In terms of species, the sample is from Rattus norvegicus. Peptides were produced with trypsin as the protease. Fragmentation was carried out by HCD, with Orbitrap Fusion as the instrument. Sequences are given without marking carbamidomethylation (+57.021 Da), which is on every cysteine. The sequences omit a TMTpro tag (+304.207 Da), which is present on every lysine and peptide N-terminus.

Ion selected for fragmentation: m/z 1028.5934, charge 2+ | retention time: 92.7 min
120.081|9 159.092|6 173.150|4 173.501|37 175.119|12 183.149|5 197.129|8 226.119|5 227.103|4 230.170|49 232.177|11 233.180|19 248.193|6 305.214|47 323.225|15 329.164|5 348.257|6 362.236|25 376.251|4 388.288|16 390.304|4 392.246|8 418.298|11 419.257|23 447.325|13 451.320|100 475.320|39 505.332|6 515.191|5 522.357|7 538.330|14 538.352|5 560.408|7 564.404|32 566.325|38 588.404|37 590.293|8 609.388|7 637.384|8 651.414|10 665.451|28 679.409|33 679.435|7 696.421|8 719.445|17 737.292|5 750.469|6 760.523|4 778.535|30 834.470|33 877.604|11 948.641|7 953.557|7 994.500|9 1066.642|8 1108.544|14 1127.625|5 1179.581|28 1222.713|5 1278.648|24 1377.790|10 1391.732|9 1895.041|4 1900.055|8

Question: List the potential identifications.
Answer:
1) GLLMDCNAVLTLK: 0.99

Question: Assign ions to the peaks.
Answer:
451.32 y1
564.40 y2
665.45 y3
778.54 y4
877.60 y5
948.64 y6
1222.71 y8
362.24 b1
475.32 b2
588.40 b3
719.45 b4
834.47 b5
994.50 b6
1108.54 b7
1179.58 b8
1278.65 b9
1391.73 b10
760.52 y4-18
447.33 a2
560.41 a3
305.21 tag ion

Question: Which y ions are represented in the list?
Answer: y1, y2, y3, y4, y5, y6 and y8.

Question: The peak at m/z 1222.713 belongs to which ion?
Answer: The annotation at m/z 1222.713 is y8, which stands for the last 8 residues (CNAVLTLK), charge 1+.

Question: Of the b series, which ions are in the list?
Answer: b1, b2, b3, b4, b5, b6, b7, b8, b9 and b10.